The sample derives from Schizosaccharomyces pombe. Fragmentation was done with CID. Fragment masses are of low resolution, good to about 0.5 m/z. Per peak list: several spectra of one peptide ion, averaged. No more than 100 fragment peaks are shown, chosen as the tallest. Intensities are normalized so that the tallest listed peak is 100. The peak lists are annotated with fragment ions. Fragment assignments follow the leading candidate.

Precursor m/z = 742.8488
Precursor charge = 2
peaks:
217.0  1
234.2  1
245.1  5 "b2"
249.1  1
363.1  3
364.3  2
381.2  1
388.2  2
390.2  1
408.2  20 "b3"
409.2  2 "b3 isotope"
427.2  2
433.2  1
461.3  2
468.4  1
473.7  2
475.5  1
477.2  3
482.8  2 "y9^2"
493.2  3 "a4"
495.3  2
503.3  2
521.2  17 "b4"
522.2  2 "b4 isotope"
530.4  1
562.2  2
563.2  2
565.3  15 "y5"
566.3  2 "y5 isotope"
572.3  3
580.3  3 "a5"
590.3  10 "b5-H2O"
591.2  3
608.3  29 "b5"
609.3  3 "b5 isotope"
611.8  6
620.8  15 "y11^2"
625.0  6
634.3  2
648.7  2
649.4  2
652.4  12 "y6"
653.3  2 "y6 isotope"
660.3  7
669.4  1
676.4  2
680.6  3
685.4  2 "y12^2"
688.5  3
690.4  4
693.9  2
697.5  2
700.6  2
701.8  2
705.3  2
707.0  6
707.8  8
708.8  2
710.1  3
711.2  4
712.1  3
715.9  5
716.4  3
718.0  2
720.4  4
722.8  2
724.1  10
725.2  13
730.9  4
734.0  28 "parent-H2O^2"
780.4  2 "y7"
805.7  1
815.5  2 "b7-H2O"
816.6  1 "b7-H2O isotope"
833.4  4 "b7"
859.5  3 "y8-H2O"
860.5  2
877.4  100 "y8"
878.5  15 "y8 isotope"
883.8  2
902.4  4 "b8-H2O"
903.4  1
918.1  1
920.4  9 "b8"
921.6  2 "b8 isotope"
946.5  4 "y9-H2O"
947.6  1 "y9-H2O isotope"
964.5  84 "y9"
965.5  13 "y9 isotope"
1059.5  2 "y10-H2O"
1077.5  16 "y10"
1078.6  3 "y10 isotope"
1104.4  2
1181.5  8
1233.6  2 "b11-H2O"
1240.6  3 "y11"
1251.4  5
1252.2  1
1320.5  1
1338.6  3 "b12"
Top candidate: DEYLSPQSPSFSK (99%)
Modifications: none
Formula: C66H97N15O24
Intensity explained: 71%
Cleavages seen: 9 of 12
Taxon: Schizosaccharomyces pombe
Order not fixed by the main ion series: P9-S12